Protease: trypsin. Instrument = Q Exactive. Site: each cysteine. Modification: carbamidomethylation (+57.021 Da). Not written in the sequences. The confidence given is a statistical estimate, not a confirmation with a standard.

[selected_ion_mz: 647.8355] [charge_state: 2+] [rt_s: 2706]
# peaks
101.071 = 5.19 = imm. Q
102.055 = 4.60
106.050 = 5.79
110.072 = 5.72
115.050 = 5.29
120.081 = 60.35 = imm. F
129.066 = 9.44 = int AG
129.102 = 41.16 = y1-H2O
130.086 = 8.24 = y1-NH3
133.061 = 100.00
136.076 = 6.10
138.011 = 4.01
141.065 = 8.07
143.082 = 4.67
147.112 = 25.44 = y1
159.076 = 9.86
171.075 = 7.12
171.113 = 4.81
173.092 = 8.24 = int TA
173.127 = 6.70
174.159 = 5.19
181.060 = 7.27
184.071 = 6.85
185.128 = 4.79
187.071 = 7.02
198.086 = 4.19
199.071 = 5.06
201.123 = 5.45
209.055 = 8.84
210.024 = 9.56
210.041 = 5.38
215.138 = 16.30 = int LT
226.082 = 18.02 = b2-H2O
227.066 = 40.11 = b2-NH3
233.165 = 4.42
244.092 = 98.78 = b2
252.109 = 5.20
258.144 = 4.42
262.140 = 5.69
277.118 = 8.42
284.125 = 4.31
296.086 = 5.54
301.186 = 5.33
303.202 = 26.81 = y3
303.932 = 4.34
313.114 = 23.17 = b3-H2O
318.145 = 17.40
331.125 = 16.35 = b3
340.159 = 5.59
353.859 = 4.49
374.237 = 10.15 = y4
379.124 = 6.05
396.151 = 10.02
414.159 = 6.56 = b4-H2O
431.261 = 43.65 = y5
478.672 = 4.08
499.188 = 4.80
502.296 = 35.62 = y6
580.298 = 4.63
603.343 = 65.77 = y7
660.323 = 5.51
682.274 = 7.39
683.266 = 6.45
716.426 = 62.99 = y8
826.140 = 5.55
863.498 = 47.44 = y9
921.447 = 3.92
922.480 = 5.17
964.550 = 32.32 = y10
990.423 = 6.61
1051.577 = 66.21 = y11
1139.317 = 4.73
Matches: {"DQSTFLTAGAGVK": "high"}
Chemical formula: C56H91N15O20; Bond coverage: 10 of 12; Neutral mass: 1293.656 Da; Residues the ladder does not order: D1-Q2, G11-V12